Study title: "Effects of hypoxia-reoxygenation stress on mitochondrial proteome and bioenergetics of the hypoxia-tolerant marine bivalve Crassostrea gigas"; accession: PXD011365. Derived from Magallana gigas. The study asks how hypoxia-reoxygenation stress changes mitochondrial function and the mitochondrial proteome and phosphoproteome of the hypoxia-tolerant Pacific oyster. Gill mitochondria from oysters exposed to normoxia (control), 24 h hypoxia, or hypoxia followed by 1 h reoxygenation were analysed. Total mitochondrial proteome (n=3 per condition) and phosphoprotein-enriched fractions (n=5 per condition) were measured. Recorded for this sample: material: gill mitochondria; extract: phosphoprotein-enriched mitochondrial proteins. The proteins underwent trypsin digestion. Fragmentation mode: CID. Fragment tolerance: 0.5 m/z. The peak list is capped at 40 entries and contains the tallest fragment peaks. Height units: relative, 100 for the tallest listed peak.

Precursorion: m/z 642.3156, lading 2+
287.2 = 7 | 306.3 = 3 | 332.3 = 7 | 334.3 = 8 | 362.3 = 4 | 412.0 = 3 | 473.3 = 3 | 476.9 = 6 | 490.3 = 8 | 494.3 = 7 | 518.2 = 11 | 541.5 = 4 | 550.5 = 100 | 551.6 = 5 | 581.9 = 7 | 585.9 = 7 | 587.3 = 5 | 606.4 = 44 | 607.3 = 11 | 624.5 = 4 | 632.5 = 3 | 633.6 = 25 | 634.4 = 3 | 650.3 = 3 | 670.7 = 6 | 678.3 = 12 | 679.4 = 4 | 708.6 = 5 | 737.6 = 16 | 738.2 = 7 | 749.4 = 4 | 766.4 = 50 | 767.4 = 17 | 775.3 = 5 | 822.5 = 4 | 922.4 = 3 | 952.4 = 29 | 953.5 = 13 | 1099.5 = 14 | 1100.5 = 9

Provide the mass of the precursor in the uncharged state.
1282.617 Da, from (m/z − 1.00728) × 2.

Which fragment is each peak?
362.3 y3 +NTK, 606.4 y5 +PF, 766.4 y6 +C(+57.02), 952.4 y7 +W, 476.9 y7++, 1099.5 y8 +F, 550.5 y8++, 585.9 y9++ +A, 332.3 b3 +IAF, 518.2 b4 +W, 678.3 b5 +C(+57.02), 775.3 b6 +P, 922.4 b7 +F, 749.4 y6-NH3, 490.3 a4, 650.3 a5, 633.6 prec-H2O++, 607.3 y5 isotope, 679.4 b5 isotope, 767.4 y6 isotope, 953.5 y7 isotope, 1100.5 y8 isotope

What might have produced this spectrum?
{"IAFWC(+57.02)PFNTK": "firm, 99%"}

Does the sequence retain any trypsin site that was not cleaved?
No missed sites.